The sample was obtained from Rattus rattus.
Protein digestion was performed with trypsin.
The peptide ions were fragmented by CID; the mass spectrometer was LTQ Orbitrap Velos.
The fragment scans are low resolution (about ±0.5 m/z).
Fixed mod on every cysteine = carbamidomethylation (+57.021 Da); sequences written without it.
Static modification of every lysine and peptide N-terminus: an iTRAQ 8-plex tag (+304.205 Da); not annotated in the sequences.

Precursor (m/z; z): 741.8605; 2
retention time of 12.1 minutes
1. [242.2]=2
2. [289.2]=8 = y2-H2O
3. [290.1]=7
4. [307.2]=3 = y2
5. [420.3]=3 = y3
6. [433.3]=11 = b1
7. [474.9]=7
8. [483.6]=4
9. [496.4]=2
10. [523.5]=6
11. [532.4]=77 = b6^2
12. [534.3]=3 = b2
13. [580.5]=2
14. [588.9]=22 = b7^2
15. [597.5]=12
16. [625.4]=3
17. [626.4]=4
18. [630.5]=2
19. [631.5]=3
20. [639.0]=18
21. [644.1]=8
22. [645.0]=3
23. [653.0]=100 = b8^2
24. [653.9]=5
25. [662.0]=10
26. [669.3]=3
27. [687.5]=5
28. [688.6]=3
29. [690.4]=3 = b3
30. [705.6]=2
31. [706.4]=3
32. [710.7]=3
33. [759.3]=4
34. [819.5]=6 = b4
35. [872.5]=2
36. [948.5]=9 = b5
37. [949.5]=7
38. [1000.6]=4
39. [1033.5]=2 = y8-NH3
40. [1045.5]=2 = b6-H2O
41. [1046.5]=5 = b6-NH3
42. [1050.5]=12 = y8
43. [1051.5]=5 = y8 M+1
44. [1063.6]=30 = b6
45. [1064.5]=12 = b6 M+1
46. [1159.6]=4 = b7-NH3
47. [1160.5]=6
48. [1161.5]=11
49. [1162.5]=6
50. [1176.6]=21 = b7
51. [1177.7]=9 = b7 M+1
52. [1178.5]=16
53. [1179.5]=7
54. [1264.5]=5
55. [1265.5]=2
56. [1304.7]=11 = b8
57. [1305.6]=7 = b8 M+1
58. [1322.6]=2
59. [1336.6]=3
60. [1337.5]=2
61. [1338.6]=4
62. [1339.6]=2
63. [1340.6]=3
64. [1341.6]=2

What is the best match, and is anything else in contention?
QTREEDLQC
Assignment confidence: confident, 99%

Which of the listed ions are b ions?
b1, b2, b3, b4, b5, b6, b7 and b8.